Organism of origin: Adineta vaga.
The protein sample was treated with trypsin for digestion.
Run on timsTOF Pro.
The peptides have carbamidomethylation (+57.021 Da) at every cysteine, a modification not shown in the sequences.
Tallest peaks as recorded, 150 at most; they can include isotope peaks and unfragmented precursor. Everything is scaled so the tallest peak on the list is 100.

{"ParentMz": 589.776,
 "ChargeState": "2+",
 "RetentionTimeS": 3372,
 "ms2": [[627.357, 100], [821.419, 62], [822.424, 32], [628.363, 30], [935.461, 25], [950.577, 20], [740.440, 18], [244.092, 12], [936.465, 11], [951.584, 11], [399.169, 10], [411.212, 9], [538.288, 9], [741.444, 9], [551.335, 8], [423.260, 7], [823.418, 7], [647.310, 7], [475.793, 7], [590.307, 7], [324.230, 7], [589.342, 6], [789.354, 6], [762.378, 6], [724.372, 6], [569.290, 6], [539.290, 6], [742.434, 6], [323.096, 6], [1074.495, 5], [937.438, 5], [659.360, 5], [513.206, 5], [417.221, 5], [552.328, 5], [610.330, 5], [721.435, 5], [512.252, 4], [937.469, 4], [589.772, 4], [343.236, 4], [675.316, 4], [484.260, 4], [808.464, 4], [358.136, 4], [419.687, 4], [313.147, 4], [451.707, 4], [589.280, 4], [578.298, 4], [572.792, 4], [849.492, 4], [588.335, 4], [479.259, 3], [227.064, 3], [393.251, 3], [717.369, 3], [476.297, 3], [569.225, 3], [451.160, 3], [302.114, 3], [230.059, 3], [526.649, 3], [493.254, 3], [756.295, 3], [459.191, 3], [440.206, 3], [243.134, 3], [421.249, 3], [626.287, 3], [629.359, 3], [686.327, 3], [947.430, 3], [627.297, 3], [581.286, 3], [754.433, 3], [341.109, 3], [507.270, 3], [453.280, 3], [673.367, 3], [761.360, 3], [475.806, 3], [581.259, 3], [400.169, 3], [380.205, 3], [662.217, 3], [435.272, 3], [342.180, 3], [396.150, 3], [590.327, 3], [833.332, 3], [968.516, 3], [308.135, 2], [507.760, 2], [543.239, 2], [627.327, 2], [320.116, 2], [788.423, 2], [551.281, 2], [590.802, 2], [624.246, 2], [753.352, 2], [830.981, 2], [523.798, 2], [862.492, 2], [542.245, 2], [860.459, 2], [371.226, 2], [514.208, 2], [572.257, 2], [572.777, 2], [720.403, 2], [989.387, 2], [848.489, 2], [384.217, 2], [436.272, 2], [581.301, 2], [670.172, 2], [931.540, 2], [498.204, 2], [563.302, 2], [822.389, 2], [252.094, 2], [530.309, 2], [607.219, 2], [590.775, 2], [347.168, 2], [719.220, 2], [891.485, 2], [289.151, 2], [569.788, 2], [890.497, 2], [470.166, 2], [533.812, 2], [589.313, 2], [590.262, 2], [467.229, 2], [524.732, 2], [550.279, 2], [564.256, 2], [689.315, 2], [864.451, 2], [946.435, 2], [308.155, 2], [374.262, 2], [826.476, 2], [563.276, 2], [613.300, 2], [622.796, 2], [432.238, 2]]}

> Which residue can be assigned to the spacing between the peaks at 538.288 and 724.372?
Peak-to-peak difference 186.084; matches tryptophan (W), residue mass 186.079.

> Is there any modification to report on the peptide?
No, there is none to report.

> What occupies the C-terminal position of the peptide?
Lysine, written K.

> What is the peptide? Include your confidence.
DQNPWDLYK, 99%

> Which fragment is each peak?
423.260 (y3); 538.288 (y4); 724.372 (y5); 821.419 (y6); 411.212 (y6²⁺); 935.461 (y7); 244.092 (b2); 358.136 (b3); 756.295 (b6); 227.064 (b2-NH3); 341.109 (b3-NH3); 624.246 (b5-NH3); 581.259 (prec-NH3²⁺); 399.169 (int(PWD)); 512.252 (int(PWDL)); 513.206 (int(NPWD)); 675.316 (int(PWDLY)); 400.169 (int(PWD)+i); 514.208 (int(NPWD)+i); 539.290 (y4+i); 822.424 (y6+i); 936.465 (y7+i); 937.469 (y7+2i)